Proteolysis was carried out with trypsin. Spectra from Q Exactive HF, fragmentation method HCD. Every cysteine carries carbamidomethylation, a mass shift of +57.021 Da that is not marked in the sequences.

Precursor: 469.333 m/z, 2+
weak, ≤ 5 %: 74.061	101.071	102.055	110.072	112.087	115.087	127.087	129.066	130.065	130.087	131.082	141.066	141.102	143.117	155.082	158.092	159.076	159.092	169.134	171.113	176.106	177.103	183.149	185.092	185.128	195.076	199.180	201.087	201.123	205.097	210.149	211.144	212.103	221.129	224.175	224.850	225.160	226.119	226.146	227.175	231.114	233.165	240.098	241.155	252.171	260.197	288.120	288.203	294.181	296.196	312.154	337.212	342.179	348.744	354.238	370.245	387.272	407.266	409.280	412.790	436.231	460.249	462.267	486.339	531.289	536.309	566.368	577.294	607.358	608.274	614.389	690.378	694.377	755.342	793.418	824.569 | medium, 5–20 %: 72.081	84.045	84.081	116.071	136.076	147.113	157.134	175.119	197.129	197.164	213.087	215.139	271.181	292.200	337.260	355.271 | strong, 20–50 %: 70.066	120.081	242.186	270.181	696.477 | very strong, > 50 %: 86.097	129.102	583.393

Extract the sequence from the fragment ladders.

The precursor has m/z 469.333 and charge 2+, which gives a neutral mass of 936.651 Da.

y ions, from the C-terminus, starting at water plus a proton (19.018):
y1 175.119: +156.101 = R
y2 288.203: +113.084 = L/I
y3 387.272: +99.069 = V
y4 486.339: +99.067 = V
y5 583.393: +97.054 = P
y6 696.477: +113.084 = L/I
y7 824.569: +128.092 = K
Subtracting the last y ion from MH+: 113.09 = L/I

Reading the b ions from the N-terminus, with a proton (1.007) as the start:
b2 242.186: +241.179 = a gap (could be K + L/I, in either order)
b3 355.271: +113.085 = L/I

The matched sequence, IKLPVVIR, has a theoretical mass of 936.648 Da. The steps do not tell L from I, so the letters chosen there are not shown by the ladders.

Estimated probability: 0.99
Peak assignments:
70.066: immonium P
72.081: immonium V
84.081: immonium K-NH3
86.097: immonium L/I
112.087: immonium R-NH3
158.092: y1-NH3
169.134: internal PV-CO
175.119: y1
183.149: internal LP-CO
197.129: internal PV
211.144: internal LP
224.175: b2-H2O
225.160: b2-NH3
242.186: b2
288.203: y2
292.200: y5 2+
296.196: internal PVV
337.260: b3-H2O
348.744: y6 2+
355.271: b3
370.245: y3-NH3
387.272: y3
409.280: internal LPVV
412.790: y7 2+
486.339: y4
566.368: y5-NH3
583.393: y5
696.477: y6
824.569: y7